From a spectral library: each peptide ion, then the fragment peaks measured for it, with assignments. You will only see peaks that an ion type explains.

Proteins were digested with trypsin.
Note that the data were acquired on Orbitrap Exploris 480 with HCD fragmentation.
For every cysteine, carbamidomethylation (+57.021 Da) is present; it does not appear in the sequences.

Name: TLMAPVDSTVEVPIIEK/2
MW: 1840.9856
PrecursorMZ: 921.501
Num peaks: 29
129.102 108 y1-18
130.086 59 y1-17
147.113 124 y1
187.144 611 a2
197.128 142 b2-18
199.180 192 II-28 internal
203.085 57 MA internal
211.144 75 PI internal
215.139 999 b2
227.175 275 II internal
243.134 115 IE internal
258.145 69 y2-18
268.165 62 APV internal
276.156 100 y2
312.155 213 PVD internal
346.179 388 b3
389.239 141 y3
417.217 110 b4
453.271 85 PIIE internal
500.235 65 PVDST internal
599.379 747 y5
698.447 147 y6
713.395 163 y13^2
926.558 127 y8
1027.615 80 y9
1114.632 111 y10
1229.663 245 y11
1328.741 71 y12
1425.785 395 y13
Match probability: 99%

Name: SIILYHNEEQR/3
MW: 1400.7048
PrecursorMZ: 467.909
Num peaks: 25
136.076 308 immonium Y
158.093 18 y1-17
173.129 999 a2
175.119 100 y1
199.180 300 II-28 internal
201.123 160 b2
227.175 147 II internal
252.108 28 HN internal
273.134 42 YH-28 internal
301.129 91 YH internal
303.178 95 y2
398.173 25 y6-17^2
406.686 357 y6^2
414.213 32 y3-18
432.218 38 y3
488.217 233 y7^2
536.251 22 y8-17^2
544.758 116 y8^2
561.264 68 y4
601.301 115 y9^2
658.277 39 y5-17
675.305 315 y5
812.366 239 y6
975.427 204 y7
1088.510 35 y8
Match probability: 99%

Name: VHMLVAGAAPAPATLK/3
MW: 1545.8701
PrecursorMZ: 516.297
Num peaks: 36
129.066 52 AG internal
129.102 114 y1-18
130.085 71 y1-17
141.102 338 AP-28 internal
147.113 147 y1
169.097 385 AP internal
237.134 194 b2
252.134 110 PAT-18 internal
260.197 58 y2
265.170 72 y5^2
266.150 41 PAP internal
269.108 41 HM internal
270.145 199 PAT internal
337.186 47 APAP internal
340.699 67 y7-17^2
349.216 462 y7^2
354.696 58 b7^2
361.245 125 y3
368.175 350 b3
382.192 45 HML internal
383.231 90 PATL internal
438.234 82 PAPAT internal
453.266 45 a4
481.259 321 b4
511.325 124 y5-18
529.334 999 y5
551.322 62 PAPATL internal
580.325 209 b5
600.371 295 y6
651.365 117 b6
679.416 54 y7-18
697.424 984 y7
708.386 634 b7
768.461 64 y8
779.423 447 b8
850.462 64 b9
Match probability: 99%

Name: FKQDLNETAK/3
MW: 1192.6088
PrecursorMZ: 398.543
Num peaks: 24
120.081 999 immonium F
129.102 759 y1-18
130.086 218 y1-17
147.113 449 y1
200.140 44 y2-18
201.123 63 y2-17
218.150 263 y2
244.092 176 QD internal
251.620 55 b4-17^2
257.159 34 KQ internal
260.133 124 b4^2
276.170 165 b2
319.198 281 y3
372.189 107 KQD internal
404.229 112 b3
430.231 134 y4-18
448.239 185 y4
502.232 85 b4-17
515.266 74 y9-17^2
519.254 443 b4
523.781 62 y9^2
545.260 140 y5-17
562.283 253 y5
632.335 49 b5
Match probability: 99%